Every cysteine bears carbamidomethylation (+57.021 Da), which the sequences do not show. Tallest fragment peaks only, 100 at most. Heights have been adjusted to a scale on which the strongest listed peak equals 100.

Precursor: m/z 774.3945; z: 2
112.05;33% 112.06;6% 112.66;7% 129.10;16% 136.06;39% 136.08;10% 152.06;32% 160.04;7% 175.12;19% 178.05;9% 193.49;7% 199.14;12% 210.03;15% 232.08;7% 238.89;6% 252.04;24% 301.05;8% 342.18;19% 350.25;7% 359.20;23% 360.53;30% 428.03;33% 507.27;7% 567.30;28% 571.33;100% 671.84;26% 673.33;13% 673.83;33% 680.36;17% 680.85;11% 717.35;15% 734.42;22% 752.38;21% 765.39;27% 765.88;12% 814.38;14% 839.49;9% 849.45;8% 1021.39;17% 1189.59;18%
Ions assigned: 175.12 -> y(1) +R, 359.20 -> y(3) +PS, 734.42 -> y(6) +YLV, 849.45 -> y(7) +D, 567.30 -> y(10)²⁺ +GAR, 680.36 -> y(12)²⁺ +PE, 814.38 -> b(8), 1189.59 -> b(11) +YLV, 342.18 -> y(3)-NH3, 671.84 -> y(12)-NH3²⁺, 765.39 -> prec-H2O²⁺, 765.88 -> prec-NH3²⁺, 136.08 -> imm. Y
Leading candidate: STPEGARDYLVPSR 90%
Modified residues: none
Formula: C66H106N20O23
Theoretical neutral mass: 1546.7740 Da
Intensity explained: 32%
Backbone bonds with an ion: 6 of 13
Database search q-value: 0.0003
Source protein: Aspartate--tRNA ligase (aspS, P67014)
Residues: 174-187
Observed mass: 1546.774 Da
Stretches of unproven order: S1-T2, P3-E4, G5-R7, Y9-V11, P12-S13

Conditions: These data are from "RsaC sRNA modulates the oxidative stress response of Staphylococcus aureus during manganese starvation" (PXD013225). Sample source (organism): Staphylococcus aureus. Recorded for this sample: material: cytoplasmic proteins; method: label-free nanoLC-MS/MS. The proteins had been digested by trypsin.